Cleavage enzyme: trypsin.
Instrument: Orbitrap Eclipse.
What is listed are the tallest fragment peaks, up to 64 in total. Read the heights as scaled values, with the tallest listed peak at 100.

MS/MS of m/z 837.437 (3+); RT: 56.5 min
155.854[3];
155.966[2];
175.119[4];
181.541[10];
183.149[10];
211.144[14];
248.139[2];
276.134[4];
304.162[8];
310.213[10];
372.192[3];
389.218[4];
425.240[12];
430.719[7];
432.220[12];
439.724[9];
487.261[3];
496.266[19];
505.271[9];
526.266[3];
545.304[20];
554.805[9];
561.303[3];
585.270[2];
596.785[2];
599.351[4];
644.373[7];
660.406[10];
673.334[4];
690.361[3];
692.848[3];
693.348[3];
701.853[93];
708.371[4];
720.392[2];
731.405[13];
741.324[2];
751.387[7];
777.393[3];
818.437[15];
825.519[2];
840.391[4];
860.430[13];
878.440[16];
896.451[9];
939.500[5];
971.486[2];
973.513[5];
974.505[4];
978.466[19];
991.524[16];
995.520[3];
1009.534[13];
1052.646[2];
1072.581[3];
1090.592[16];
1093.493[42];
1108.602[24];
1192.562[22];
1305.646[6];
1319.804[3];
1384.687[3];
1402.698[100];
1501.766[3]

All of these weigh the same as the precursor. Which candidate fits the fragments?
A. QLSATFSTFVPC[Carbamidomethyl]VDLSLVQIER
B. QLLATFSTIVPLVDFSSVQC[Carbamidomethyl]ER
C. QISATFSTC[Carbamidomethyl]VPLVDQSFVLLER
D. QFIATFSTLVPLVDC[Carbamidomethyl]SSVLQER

D = QFIATFSTLVPLVDC[Carbamidomethyl]SSVLQER.

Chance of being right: 0.99
Peak identities: 1402.698 (y12), 701.853 (y12++), 1093.493 (y9), 1108.602 (b10), 1192.562 (y10), 545.304 (y4), 978.466 (y8), 878.440 (b8-H2O), 991.524 (b9-H2O), 1090.592 (b10-H2O), 818.437 (y7), 211.144 (int. PL), 1009.534 (b9), 731.405 (y6), 432.220 (y3), 425.240 (int. PLVD), 183.149 (int. PL-CO), 310.213 (int. LVP), 896.451 (b8), 304.162 (y2), 644.373 (y5), 751.387 (y13++), 1305.646 (y11), 175.119 (y1), 708.371 (b6), 276.134 (b2), 389.218 (b3), 690.361 (b6-H2O), 372.192 (b3-NH3), 1384.687 (y12-H2O), 1501.766 (y13), 561.303 (b5), 777.393 (b7-H2O), 693.348 (y12-H2O++ iso1), 692.848 (y12-H2O++), 596.785 (y10++), 248.139 (a2), 585.270 (int. PLVDC[Carbamidomethyl])